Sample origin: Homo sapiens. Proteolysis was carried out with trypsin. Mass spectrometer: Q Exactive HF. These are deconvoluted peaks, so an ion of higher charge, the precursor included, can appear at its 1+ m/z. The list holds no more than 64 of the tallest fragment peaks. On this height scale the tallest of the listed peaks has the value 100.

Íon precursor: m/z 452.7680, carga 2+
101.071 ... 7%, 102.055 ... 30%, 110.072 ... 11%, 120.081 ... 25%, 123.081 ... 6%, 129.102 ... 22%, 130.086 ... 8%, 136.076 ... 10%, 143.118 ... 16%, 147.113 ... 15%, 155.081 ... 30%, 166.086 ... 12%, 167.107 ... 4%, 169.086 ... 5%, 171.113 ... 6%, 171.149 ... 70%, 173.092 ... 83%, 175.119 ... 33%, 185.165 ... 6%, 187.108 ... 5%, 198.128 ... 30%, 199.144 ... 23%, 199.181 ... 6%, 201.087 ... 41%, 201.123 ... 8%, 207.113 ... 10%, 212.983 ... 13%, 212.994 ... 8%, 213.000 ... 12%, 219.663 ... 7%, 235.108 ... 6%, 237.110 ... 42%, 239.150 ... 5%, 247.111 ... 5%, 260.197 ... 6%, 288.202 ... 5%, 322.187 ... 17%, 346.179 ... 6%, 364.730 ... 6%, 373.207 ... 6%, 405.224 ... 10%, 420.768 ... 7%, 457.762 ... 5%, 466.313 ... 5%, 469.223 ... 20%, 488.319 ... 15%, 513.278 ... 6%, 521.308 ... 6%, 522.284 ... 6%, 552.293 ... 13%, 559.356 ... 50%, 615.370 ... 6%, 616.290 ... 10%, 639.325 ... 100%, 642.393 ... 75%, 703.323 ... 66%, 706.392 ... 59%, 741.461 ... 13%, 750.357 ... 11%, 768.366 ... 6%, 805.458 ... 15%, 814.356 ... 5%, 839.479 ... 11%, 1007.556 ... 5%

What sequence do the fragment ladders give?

Converting the precursor at m/z 452.7680 (2+) to neutral mass gives 903.521 Da.

y series | from C-terminus | start H2O + H+ (19.018):
y1 175.119: +156.101 = R
y2 288.202: +113.083 = L/I
y4 488.319: +200.117 = tentatively L/I + S, or T + V, order unknown
y5 559.356: +71.037 = A
y6 706.392: +147.036 = M(+15.99)
y7 805.458: +99.066 = V
Gap between the last y ion and the whole peptide (MH+): 99.07 = V

The b ladder begins at 1.007 (a proton) and is read from the N-terminus:
b2 199.144: +198.137 = a gap consistent with V + V
b3 346.179: +147.035 = M(+15.99)

Together the steps give VVM(ox)A[200.117]LR, with each open stretch written as its mass. L = Leu or Ile.

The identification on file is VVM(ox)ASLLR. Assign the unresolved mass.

200.117: SL, 200.116 by calculation
The peptide's calculated mass is 903.521 Da.

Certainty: 0.99
Identified fragments: [(171.149, "a2"), (175.119, "y1"), (199.144, "b2"), (288.202, "y2"), (346.179, "b3"), (420.768, "precursor-CH4SO(2+)"), (488.319, "y4"), (559.356, "y5"), (642.393, "y6-CH4SO"), (706.392, "y6"), (741.461, "y7-CH4SO"), (805.458, "y7")]